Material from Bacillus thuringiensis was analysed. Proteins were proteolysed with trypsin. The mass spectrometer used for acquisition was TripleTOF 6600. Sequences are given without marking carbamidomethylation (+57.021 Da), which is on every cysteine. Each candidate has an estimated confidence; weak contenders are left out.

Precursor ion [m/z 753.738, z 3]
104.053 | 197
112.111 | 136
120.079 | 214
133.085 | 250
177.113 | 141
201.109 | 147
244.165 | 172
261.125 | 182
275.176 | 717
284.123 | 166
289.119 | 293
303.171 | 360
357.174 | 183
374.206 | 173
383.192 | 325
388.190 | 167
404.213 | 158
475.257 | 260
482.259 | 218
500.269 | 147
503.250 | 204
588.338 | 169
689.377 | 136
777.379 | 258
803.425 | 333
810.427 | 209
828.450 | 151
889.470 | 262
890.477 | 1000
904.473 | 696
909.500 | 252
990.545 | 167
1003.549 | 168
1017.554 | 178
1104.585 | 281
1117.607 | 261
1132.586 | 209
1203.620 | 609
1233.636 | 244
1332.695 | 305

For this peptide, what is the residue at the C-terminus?
Lysine (K).

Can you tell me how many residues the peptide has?
Peptide length = 22 residues.

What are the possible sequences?
EATVVVQTVVESITNTLAAGEK
Probability: 99%

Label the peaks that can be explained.
m/z 904.473: y9
m/z 803.425: y8
m/z 383.192: b4-H2O
m/z 1332.695: y13
m/z 1104.585: y11
m/z 475.257: y5
m/z 909.500: b9-H2O
m/z 1233.636: y12
m/z 482.259: b5-H2O
m/z 810.427: b8-H2O
m/z 1017.554: y10
m/z 588.338: y6
m/z 284.123: b3-H2O
m/z 404.213: y4
m/z 828.450: b8
m/z 500.269: b5
m/z 689.377: y7

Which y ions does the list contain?
y4, y5, y6, y7, y8, y9, y10, y11, y12 and y13.

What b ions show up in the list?
b5 and b8.

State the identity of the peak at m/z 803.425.
At m/z 803.425 the ion is y8, which denotes the last 8 residues (NTLAAGEK), charge 1+.

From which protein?
DNA-binding protein (hup, A0AAP4Q8T0), residues 20 to 41.